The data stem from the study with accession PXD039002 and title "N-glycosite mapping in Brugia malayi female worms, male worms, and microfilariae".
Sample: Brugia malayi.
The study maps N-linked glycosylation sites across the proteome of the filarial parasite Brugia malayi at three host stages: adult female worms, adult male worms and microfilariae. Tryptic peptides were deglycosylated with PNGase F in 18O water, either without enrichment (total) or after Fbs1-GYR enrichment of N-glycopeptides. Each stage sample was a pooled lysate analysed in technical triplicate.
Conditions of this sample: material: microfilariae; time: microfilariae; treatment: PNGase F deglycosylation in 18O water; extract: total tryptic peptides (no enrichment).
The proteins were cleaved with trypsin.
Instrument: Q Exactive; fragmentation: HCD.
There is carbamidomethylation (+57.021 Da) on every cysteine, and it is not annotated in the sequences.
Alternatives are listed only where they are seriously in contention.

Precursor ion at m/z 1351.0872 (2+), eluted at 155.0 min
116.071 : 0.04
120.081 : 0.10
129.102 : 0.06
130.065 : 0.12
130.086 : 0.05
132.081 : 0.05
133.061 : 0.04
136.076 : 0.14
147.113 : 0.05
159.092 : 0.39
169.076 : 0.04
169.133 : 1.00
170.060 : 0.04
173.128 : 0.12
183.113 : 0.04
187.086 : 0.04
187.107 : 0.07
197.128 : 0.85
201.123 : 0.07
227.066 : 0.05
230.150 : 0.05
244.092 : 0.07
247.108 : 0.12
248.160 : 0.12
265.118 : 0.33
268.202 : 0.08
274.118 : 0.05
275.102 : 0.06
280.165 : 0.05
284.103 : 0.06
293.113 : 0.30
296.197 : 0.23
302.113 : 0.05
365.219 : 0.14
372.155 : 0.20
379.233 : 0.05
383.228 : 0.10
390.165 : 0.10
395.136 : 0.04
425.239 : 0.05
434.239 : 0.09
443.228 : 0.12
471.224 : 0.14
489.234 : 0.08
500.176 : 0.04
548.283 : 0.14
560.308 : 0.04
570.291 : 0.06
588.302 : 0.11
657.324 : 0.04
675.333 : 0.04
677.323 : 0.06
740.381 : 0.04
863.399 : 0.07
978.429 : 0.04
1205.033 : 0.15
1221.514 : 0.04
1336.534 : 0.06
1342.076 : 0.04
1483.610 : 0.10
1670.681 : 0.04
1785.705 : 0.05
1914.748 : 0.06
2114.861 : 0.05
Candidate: EYPVVSIEDWFDQDDWENWTK
Posterior probability: 99%
Other candidates: none found
Modified residues: none
Molecular formula: C125H165N27O41
Precursor mass error: -2.1 ppm
Precursor neutral mass: 2700.160 Da
Stretches of unproven order: E1-Y2, I7-W10, Q13-D14
What each peak is:
147.113 y1
248.160 y2
434.239 y3
548.283 y4
677.323 y5
863.399 y6
978.429 y7
1221.514 y9
1336.534 y10
1483.610 y11
1205.033 y19²⁺
293.113 b2
390.165 b3
489.234 b4
588.302 b5
675.333 b6
129.102 y1-H2O
130.086 y1-NH3
230.150 y2-H2O
275.102 b2-H2O
372.155 b3-H2O
471.224 b4-H2O
570.291 b5-H2O
657.324 b6-H2O
265.118 a2
560.308 a5
1342.076 parent-H2O²⁺
169.133 internal-PV-CO
173.128 internal-SI-CO
183.113 internal-SI-H2O
187.107 internal-VS
197.128 internal-PV
201.123 internal-SI
244.092 internal-DQ
274.118 internal-DW-CO
296.197 internal-PVV
302.113 internal-DW
383.228 internal-PVVS
120.081 imm F
136.076 imm Y
159.092 imm W